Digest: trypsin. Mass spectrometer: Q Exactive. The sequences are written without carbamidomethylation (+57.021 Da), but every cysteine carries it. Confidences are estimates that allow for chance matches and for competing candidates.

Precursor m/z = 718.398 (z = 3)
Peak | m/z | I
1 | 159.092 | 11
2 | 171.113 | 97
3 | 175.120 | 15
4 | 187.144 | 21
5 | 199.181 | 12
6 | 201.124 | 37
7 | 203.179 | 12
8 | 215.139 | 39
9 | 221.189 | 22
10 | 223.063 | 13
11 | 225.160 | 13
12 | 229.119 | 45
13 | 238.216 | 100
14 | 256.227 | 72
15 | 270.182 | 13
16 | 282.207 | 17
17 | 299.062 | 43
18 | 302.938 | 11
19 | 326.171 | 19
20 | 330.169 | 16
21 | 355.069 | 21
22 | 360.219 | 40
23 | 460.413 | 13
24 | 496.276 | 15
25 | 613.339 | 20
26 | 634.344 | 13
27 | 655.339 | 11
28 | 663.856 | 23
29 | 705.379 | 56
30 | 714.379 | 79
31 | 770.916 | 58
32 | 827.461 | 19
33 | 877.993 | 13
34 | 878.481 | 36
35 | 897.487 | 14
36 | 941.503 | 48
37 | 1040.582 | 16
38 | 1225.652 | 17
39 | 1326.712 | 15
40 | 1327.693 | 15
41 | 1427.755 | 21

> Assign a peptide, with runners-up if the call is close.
{"VAVETLITTGQVHVAGEVTTK": "99%"}

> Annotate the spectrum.
mz,ion
634.344,y6
705.379,y7
941.503,y9
1040.582,y10
1225.652,y12
613.339,y12 2+
1326.712,y13
663.856,y13 2+
1427.755,y14
714.379,y14 2+
770.916,y15 2+
827.461,y16 2+
877.993,y17 2+
171.113,b2
270.182,b3
655.339,y13-NH3 2+
187.144,internal-TL-CO
201.124,internal-VT
215.139,internal-TL
229.119,internal-VE
330.169,internal-VET

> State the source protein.
S-adenosylmethionine synthase (metK, Q0RF87), residues 40 to 60.

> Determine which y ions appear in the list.
y6, y7, y9, y10, y12, y13, y14, y15, y16 and y17.

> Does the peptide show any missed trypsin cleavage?
Zero missed sites.

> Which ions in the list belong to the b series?
b2 and b3.